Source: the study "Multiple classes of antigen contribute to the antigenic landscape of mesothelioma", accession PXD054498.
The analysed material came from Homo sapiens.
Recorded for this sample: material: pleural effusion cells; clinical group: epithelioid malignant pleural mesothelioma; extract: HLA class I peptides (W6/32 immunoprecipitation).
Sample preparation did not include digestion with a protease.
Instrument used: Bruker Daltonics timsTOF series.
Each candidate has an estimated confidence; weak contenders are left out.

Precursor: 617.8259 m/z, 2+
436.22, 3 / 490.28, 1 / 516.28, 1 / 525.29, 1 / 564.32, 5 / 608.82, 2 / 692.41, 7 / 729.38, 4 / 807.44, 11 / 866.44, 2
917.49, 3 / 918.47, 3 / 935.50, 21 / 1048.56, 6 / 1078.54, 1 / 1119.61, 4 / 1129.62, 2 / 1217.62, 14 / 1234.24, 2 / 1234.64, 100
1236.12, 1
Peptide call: DAIQDKKNFR
Est. probability: 0.99
Other candidates: none in contention
Modifications: none
Monoisotopic mass: 1233.6466 Da
Share of listed intensity explained: 82%
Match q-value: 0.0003
Protein: Stalled ribosome sensor GCN1 (GCN1, Q92616)
Location: 1424-1433
Taxon: Homo sapiens
Precursor neutral mass: 1233.637 Da
Fragment matches: y_3 436.22 | y_8-NH3²⁺ 516.28 | y_4 564.32 | parent-H2O²⁺ 608.82 | y_5 692.41 | y_6 807.44 | y_7-H2O 917.49 | y_7-NH3 918.47 | y_7 935.50 | y_9 1119.61 | parent 1234.64